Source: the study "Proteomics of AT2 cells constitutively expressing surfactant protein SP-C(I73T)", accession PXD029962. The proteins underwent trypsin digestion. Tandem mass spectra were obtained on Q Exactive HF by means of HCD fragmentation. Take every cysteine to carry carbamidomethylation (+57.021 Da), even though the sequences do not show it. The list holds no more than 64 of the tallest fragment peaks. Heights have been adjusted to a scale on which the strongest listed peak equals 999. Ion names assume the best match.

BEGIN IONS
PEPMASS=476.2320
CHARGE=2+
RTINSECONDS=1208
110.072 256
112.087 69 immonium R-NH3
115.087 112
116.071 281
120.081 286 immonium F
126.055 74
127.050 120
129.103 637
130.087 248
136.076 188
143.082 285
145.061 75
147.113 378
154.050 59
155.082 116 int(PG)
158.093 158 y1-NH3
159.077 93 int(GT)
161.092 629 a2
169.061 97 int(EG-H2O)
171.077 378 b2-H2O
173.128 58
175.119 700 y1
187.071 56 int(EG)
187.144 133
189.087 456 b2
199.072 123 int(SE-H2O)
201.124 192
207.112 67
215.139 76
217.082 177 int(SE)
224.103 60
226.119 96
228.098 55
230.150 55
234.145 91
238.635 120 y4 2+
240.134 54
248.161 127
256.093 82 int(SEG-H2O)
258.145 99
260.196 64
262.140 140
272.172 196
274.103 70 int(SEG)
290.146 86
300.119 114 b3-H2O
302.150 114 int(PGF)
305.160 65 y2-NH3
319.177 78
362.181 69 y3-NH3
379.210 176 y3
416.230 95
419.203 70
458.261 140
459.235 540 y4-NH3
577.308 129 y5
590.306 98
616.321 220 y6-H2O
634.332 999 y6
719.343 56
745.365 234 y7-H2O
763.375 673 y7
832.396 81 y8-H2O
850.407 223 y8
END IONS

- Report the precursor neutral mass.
  Multiplying (m/z − 1.00728) by 2 gives a neutral mass of 950.449 Da.

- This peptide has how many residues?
  9 amino acid residues.

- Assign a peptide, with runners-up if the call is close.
  TSEGTPGFR
Match confidence: 99%